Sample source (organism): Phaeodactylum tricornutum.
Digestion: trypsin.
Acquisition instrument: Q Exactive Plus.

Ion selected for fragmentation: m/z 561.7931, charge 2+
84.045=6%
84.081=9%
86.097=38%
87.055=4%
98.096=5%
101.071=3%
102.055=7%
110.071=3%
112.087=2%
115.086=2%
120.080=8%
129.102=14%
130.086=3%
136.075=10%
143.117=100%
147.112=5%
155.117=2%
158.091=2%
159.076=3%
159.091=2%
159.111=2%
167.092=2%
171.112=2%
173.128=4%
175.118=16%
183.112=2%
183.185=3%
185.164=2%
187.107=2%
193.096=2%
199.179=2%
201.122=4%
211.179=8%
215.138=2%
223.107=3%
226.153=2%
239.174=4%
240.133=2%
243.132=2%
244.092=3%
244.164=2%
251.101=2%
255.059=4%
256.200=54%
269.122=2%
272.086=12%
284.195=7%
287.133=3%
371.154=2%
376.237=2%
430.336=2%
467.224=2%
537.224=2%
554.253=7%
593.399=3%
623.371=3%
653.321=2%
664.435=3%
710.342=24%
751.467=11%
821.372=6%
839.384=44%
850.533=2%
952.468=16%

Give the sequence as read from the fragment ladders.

The precursor ion (m/z 561.7931, charge 2+) has a neutral mass of 1121.572 Da.

y-ion series, C-terminus onward, starting at 19.018 (water plus a proton):
y1 175.118: +156.100 = R
y3 467.224: +292.106 = possibly E + Y (order not shown)
y4 554.253: +87.029 = S
y5 653.321: +99.068 = V
y6 710.342: +57.021 = G
y7 839.384: +129.042 = E
y8 952.468: +113.084 = L/I
Last y ion to MH+: 170.11 = L/I with the terminal +57.02

Take a proton (1.007) as the start and read the b series from the N-terminus:
b1 171.112: +170.105 = L/I with the terminal +57.02
b2 284.195: +113.083 = L/I

Putting the steps together: (cam)-LLEGVS{292.106}R. This is not a full sequence. I and L are not distinguished.

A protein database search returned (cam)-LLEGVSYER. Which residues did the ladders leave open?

292.106: YE, 292.106 by calculation
Total: 1121.572 Da calculated, 1121.572 Da from the precursor.

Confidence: very likely, 90%
Fragment assignments: a1 143.12 | a2 256.20 | y7 839.38 | imm L/I 86.10 | y6 710.34 | y8 952.47 | y1 175.12 | imm Y 136.08 | y4 554.25 | imm E 102.06 | b2 284.20 | y7-H2O 821.37 | imm E-H2O 84.05 | int SY-CO 223.11 | y2-NH3 287.13 | y5 653.32 | y1-NH3 158.09 | int VS 187.11 | y3 467.22 | int SY 251.10 | int LE-CO 215.14 | imm R-NH3 112.09 | int VS-CO 159.11 | y4-NH3 537.22 | int LE 243.13 | b1 171.11